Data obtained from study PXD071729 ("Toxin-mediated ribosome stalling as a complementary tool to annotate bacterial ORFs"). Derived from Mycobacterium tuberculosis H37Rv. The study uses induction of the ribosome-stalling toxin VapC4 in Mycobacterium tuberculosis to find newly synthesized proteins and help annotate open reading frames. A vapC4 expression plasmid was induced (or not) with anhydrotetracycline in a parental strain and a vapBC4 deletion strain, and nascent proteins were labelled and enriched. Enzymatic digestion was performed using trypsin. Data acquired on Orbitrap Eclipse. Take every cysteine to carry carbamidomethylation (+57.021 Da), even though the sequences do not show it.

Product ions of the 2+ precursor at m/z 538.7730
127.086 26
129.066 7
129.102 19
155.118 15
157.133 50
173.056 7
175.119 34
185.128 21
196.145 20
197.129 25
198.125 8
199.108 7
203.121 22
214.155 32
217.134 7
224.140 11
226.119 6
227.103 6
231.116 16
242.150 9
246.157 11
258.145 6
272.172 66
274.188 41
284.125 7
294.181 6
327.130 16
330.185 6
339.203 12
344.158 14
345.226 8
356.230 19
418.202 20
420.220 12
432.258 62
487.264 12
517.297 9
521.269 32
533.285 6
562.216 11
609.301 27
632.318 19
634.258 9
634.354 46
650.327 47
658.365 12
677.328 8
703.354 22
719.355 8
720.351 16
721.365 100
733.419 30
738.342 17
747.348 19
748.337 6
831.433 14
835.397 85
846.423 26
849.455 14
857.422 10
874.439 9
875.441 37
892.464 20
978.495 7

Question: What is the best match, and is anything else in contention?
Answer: QLPEGYDVR, high, 99%

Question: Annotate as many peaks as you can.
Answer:
y1+	175.119
a2+	214.155
b2-H2O+	224.140
b2+	242.150
y2+	274.188
PEG internal	284.125
b3+	339.203
y7++	418.202
PEGYD internal	562.216
y5+	609.301
y6+	738.342
y7+	835.397

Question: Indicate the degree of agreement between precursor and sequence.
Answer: The m/z calculates to 538.7722, so the error is +1.5 ppm.

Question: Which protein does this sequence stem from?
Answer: FAD-containing monooxygenase EthA (ethA, P9WNF9), residues 271 to 279.

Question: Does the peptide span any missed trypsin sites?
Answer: Count: 0.

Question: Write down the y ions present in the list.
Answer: y1, y2, y5, y6 and y7.